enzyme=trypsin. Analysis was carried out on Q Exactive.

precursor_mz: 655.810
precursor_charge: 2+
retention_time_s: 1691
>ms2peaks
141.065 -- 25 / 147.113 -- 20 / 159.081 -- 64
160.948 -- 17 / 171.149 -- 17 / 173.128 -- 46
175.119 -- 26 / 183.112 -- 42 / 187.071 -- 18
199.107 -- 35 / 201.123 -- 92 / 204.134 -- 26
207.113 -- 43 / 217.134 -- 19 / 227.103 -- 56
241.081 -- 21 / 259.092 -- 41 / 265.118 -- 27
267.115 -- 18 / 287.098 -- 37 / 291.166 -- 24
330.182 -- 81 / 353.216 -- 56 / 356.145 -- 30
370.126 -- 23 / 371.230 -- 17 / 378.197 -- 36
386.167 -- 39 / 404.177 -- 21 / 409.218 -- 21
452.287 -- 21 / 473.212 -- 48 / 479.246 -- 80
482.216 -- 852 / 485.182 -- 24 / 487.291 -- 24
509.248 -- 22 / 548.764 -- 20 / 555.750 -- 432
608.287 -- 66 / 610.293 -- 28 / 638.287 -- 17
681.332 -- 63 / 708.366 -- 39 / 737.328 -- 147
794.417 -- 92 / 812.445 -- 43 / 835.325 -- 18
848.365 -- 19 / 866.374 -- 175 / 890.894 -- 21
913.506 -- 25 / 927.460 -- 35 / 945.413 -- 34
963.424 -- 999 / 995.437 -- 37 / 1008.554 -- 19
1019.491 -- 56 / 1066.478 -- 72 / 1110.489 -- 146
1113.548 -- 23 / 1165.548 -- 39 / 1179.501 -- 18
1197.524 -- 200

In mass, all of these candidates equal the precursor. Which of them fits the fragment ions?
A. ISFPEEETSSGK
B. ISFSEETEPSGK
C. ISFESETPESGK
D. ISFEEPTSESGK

A; ISFPEEETSSGK. Matched b and y ions stand at 14 for A, 9 for B, 9 for C and 10 for D.

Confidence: 99%
Interpreted peaks:
147.113 → y1
173.128 → a2
183.112 → b2-H2O
199.107 → PE-CO internal
201.123 → b2
204.134 → y2
227.103 → PE internal
241.081 → EE-H2O internal
259.092 → EE internal
291.166 → y3
330.182 → b3-H2O
356.145 → PEE internal
378.197 → y4
473.212 → y9-H2O++
479.246 → y5
482.216 → y9++
555.750 → y10++
608.287 → y6
737.328 → y7
848.365 → y8-H2O
866.374 → y8
945.413 → y9-H2O
963.424 → y9
1110.489 → y10
1197.524 → y11